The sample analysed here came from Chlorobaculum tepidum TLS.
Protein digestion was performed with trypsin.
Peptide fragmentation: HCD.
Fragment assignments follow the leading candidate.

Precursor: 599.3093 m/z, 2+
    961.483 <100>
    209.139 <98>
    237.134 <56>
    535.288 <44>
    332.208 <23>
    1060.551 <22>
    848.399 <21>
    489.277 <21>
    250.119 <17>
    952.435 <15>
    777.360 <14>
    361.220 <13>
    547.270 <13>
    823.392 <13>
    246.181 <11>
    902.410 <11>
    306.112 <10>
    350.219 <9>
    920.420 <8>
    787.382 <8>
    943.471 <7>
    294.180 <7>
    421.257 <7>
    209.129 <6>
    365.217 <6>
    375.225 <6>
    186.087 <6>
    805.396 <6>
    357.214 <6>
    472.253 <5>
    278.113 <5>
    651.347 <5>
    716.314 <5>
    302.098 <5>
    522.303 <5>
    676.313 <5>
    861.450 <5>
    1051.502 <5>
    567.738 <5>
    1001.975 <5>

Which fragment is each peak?
209.139: a2, 237.134: b2, 246.181: y2, 302.098: int. EGD, 332.208: b3-H2O, 350.219: b3, 357.214: y3-H2O, 375.225: y3, 421.257: b4, 522.303: b5, 547.270: y5, 651.347: b6, 676.313: y6, 777.360: y7, 823.392: b8, 848.399: y8, 943.471: y9-H2O, 952.435: b9, 961.483: y9, 1051.502: b10, 1060.551: y10

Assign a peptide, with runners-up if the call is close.
1) HVLATEGDEVK | 99%

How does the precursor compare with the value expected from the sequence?
Error in ppm: +0.3 (calculated m/z 599.3091).